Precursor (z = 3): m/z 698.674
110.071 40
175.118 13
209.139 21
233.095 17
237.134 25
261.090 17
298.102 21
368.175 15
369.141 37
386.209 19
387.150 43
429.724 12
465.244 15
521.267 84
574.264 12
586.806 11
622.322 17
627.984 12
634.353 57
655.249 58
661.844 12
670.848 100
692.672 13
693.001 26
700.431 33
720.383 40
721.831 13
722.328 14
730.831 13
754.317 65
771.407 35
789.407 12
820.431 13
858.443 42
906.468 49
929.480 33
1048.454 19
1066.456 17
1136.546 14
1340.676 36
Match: [+42.0106]-GDTAMHVPAGSVASHLGTTSR
Probability correct: 0.99
Modified residues: acetylation on the N-terminus
Calculated monoisotopic mass: 2092.9960 Da
Share of listed intensity explained: 82%
Cleavages seen: 12 of 20
Source protein: Tumor necrosis factor ligand superfamily member 8 (TNFSF8, P32971)
Location: 16-36
Species: Homo sapiens
Order not fixed by the main ion series: G1-A4, M5-H6, G10-S11, G17-S20
Labelled peaks:
- 110.071: Imm-H
- 175.118: y1
- 209.139: int(HV-CO)
- 237.134: int(HV)
- 298.102: b3-H2O
- 368.175: int(MHV)
- 369.141: b4-H2O
- 386.209: y7++
- 387.150: b4
- 429.724: y8++
- 465.244: y9++
- 521.267: y5
- 574.264: b12-H2O++
- 586.806: y12++
- 622.322: y13++
- 634.353: y6
- 655.249: b6
- 661.844: y14-H2O++
- 670.848: y14++
- 692.672: precursor-H2O+++
- 693.001: precursor-NH3+++
- 720.383: y15++
- 721.831: b15-H2O++
- 722.328: b15-H2O++ M+1
- 730.831: b15++
- 754.317: b7
- 771.407: y7
- 858.443: y8
- 929.480: y9
- 1048.454: b11-H2O
- 1066.456: b11

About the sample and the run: Sample from Homo sapiens. The technique used to fragment the peptides was HCD.